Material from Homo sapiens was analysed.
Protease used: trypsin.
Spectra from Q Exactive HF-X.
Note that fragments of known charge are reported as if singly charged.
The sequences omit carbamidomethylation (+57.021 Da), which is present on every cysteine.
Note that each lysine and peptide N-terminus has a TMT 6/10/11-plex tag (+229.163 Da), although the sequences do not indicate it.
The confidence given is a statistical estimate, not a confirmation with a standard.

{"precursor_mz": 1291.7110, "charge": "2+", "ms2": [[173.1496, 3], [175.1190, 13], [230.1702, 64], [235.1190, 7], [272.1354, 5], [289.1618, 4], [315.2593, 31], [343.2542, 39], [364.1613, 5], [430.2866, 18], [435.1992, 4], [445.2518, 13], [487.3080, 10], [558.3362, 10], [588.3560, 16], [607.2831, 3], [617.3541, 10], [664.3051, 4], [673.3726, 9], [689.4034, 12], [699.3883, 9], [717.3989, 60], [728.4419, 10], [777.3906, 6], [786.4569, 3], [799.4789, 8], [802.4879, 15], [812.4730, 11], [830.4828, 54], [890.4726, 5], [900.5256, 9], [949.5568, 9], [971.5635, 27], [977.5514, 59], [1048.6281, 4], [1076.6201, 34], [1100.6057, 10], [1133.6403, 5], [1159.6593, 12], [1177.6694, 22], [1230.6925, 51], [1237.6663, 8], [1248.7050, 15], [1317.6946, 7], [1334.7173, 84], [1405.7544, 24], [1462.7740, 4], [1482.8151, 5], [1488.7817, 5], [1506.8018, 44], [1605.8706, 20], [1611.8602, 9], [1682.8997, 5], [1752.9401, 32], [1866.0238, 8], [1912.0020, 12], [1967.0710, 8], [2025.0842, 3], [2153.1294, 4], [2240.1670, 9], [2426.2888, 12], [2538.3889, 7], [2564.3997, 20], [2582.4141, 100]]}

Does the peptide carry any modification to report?
Negative.

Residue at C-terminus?
Arginine [R].

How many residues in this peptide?
It has 23 residues.

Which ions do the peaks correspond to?
y1	175.1190
y2	289.1618
y4	445.2518
y5	558.3362
y7	728.4419
y8	799.4789
y9	900.5256
y10	971.5635
y11	1100.6057
y12	1237.6663
y13	1334.7173
y14	1405.7544
y15	1506.8018
y16	1605.8706
y17	1752.9401
y18	1866.0238
y19	1967.0710
y21	2153.1294
y22	2240.1670
b1	343.2542
b2	430.2866
b3	487.3080
b5	717.3989
b6	830.4828
b7	977.5514
b8	1076.6201
b9	1177.6694
b10	1248.7050
b12	1482.8151
b13	1611.8602
b14	1682.8997
b17	1912.0020
b18	2025.0842
y2-NH3	272.1354
y13-NH3	1317.6946
y15-H2O	1488.7817
b5-H2O	699.3883
b6-H2O	812.4730
b9-H2O	1159.6593
b10-H2O	1230.6925
a1	315.2593
a5	689.4034
a6	802.4879
a7	949.5568
a8	1048.6281
precursor	2582.4141
internal PH	235.1190
internal PHE	364.1613
internal APHE	435.1992
internal PHEATA	607.2831
cleaved tag	230.1702

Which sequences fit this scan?
ISGETIFVTAPHEATAGIIGVNR
How sure: very high